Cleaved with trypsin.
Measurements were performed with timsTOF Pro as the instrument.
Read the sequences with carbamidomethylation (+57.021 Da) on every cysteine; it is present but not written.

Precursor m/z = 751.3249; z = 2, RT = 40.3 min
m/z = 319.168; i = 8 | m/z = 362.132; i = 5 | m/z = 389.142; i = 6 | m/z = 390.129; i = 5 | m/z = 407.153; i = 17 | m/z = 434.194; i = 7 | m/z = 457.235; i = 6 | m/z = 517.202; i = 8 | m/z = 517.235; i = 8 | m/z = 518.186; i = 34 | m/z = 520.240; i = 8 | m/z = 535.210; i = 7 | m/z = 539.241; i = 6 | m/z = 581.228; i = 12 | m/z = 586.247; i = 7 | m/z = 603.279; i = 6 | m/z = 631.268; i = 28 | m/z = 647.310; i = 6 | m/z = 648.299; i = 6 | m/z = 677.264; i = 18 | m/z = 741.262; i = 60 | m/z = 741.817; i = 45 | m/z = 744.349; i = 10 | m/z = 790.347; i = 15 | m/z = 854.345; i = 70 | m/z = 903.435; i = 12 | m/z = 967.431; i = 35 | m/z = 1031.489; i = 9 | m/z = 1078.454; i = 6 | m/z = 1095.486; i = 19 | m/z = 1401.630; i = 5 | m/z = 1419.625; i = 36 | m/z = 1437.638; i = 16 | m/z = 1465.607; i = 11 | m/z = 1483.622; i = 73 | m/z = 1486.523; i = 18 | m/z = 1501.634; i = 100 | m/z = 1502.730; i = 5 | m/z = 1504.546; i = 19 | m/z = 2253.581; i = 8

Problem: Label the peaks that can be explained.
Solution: 319.168 y3, 362.132 y6-H2O++, 389.142 b3-H2O, 390.129 b3-NH3, 407.153 b3, 434.194 y4, 517.202 b4-H2O, 517.235 y5-CH4SO, 518.186 b4-NH3, 520.240 internal-DYQL, 535.210 b4, 539.241 y9-H2O++, 581.228 y5, 631.268 b5-NH3, 648.299 b5, 677.264 y6-CH4SO, 741.262 y6, 744.349 b6-NH3, 790.347 y7-CH4SO, 854.345 y7, 903.435 y8-CH4SO, 967.431 y8, 1031.489 y9-CH4SO, 1078.454 y9-NH3, 1095.486 y9, 1501.634 prec

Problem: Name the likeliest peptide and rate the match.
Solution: {"QDYQLLCM[Oxidation]DGSR": "confident"}

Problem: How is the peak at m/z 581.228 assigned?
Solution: The annotation at m/z 581.228 is y5, which stands for the last 5 residues (MDGSR), charge 1+.